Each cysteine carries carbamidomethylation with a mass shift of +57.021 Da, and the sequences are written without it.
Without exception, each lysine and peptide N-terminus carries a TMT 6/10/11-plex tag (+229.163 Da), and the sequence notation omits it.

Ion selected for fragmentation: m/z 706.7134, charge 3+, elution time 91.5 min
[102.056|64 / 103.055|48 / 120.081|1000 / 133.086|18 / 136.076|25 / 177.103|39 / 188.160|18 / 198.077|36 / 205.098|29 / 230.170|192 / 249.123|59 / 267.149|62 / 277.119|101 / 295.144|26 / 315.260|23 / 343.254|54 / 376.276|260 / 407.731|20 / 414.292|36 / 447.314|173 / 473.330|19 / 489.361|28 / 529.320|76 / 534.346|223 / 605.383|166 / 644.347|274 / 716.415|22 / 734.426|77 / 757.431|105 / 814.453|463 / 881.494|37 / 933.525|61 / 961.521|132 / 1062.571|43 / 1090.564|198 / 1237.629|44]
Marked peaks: immonium E at 102.056; immonium F at 120.081; internal GF-CO at 177.103; internal GF at 205.098; intact tag at 230.170; internal FE-CO at 249.123; internal FF-CO at 267.149; internal FE at 277.119; internal FF at 295.144; a1+ at 315.260; b1+ at 343.254; y1+ at 376.276; b2+ at 414.292; y2+ at 447.314; b3+ at 529.320; y3+ at 534.346; y4+ at 605.383; b4+ at 644.347; y5-H2O+ at 716.415; y5+ at 734.426; b5+ at 757.431; b6+ at 814.453; y6+ at 881.494; a7+ at 933.525; b7+ at 961.521; a8+ at 1062.571; b8+ at 1090.564; b9+ at 1237.629
Best candidate: LADDLGFEFFEASAK
Match confidence: very strong
Other contenders: none found
Modifications: only the fixed ones | Precursor mass error: +4.6 ppm | Intensity explained: 95% | Cleavages seen: 14 of 14 | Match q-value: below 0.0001 | Taxon: Mus musculus | Observed mass: 2117.118 Da

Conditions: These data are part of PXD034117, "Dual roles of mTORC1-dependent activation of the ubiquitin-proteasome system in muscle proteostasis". Organism(s): Mus musculus. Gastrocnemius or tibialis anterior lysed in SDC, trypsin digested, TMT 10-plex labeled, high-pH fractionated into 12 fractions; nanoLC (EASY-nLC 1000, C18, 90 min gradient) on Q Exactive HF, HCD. Conditions of this sample: material: skeletal muscle. The digesting enzyme was trypsin. What were the spectra measured on? Q Exactive HF.